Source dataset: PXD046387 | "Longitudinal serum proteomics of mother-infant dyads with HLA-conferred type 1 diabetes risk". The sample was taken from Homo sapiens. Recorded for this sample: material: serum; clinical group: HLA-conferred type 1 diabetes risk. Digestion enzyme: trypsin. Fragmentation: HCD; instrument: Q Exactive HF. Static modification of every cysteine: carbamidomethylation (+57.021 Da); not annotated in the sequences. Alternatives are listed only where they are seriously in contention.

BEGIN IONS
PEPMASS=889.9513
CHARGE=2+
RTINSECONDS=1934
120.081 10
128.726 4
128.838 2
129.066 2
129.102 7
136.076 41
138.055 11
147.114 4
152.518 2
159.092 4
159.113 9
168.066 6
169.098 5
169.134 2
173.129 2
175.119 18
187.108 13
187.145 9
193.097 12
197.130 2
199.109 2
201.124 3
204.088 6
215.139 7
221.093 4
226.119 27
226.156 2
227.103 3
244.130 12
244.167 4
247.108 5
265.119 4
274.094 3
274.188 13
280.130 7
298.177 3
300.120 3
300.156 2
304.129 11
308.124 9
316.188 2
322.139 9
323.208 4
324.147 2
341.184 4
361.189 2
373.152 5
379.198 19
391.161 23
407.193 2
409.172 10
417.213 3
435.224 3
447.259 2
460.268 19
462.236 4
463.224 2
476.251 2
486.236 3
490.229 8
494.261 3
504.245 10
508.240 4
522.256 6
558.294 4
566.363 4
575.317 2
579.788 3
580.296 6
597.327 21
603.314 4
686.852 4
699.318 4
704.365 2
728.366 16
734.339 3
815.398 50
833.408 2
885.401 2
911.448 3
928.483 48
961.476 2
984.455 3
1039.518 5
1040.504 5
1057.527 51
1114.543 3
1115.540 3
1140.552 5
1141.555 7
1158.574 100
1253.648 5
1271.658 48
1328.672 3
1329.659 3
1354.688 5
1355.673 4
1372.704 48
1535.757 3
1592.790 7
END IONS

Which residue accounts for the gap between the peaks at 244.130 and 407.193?
The gap amounts to 163.063; the matching residue is tyrosine (Y) at residue mass 163.063.

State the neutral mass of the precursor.
1777.888 Da = 2 × (m/z − 1.00728).

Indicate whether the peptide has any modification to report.
Nope.

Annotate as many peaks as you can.
175.119 y1 +R; 274.188 y2 +V; 460.268 y3 +W; 597.327 y4 +H; 728.366 y5 +M; 815.398 y6 +S; 928.483 y7 +L; 1057.527 y8 +E; 1158.574 y9 +T; 579.788 y9²⁺; 1271.658 y10 +L; 1372.704 y11 +T; 686.852 y11²⁺; 1535.757 y12 +Y; 1592.790 y13 +G; 187.108 b2 +VS; 244.130 b3 +G; 407.193 b4 +Y; 508.240 b5 +T; 580.296 y4-NH3; 1039.518 y8-H2O; 1040.504 y8-NH3; 1141.555 y9-NH3; 1253.648 y10-H2O; 1354.688 y11-H2O; 1355.673 y11-NH3; 169.098 b2-H2O; 226.119 b3-H2O; 490.229 b5-H2O; 603.314 b6-H2O; 704.365 b7-H2O; 833.408 b8-H2O; 159.113 a2; 379.198 a4; 173.129 LS-CO internal; 187.145 TL-CO internal; 193.097 GY-CO internal; 197.130 TL-H2O internal; 201.124 LS internal; 215.139 TL internal; 221.093 GY internal; 247.108 YT-H2O internal; 265.119 YT internal; 298.177 TLT-H2O internal; 304.129 GYT-H2O internal; 308.124 SGY internal; 316.188 TLT internal; 322.139 GYT internal; 324.147 HW internal; 409.172 SGYT internal; 435.224 GYTL internal; 136.076 imm(Y); 159.092 imm(W)

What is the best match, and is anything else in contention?
VSGYTLTELSMHWVR
ID confidence: confident, 99%
Alternatives: n/a

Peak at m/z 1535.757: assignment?
The peak at m/z 1535.757 belongs to y12, i.e. the last 12 residues (YTLTELSMHWVR), charge 1+.

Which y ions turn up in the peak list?
y1, y2, y3, y4, y5, y6, y7, y8, y9, y10, y11, y12 and y13.

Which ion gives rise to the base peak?
m/z 1158.574 is y9: the last 9 residues (TELSMHWVR), charge 1+.